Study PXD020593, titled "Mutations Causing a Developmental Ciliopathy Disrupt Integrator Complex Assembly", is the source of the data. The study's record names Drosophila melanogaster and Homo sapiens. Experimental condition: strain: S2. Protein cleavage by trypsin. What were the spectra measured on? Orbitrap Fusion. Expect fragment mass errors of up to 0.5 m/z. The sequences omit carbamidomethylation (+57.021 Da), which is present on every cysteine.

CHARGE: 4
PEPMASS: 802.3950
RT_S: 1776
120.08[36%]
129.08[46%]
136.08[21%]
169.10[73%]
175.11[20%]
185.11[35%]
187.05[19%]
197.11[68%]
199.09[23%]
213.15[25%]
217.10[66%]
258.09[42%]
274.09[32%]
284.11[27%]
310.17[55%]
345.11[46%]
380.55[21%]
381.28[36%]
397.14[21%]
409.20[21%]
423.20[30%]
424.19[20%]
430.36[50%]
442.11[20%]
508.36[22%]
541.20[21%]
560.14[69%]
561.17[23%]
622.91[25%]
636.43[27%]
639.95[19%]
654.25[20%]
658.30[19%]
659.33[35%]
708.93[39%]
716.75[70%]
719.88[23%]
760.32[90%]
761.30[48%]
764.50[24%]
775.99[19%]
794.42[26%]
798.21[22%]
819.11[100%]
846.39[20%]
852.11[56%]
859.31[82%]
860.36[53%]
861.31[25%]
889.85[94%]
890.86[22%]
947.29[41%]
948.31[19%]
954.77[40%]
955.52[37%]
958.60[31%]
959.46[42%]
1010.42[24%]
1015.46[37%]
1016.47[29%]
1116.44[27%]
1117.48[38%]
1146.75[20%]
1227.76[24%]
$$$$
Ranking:
1. AGESPVLVYDCVHSYLGN[Deamidated]GATGVVTVHTFR (confidence 80%)
Neutral mass: 3205.551 Da
Fragment assignments:
ion	m/z
y6	760.32
y7	859.31
y4	560.14
y7 13C	860.36
y7^2+	430.36
y6 13C	761.30
b2	129.08
b4	345.11
b3	258.09
y18^2+	959.46
y26^3+	954.77
y14^2+	708.93
y9	1015.46
F immonium	120.08
y5	659.33
y8	958.60
y3	423.20
y9 13C	1016.47
y10	1116.44
y12^2+	622.91
y22^2+	1227.76
b19^2+	1010.42
y21^3+	764.50
y4 13C	561.17
y9^2+	508.36
Y immonium	136.08
y6^2+	380.55
b6	541.20
b7	654.25
b5	442.11
y1	175.11
y18^3+	639.95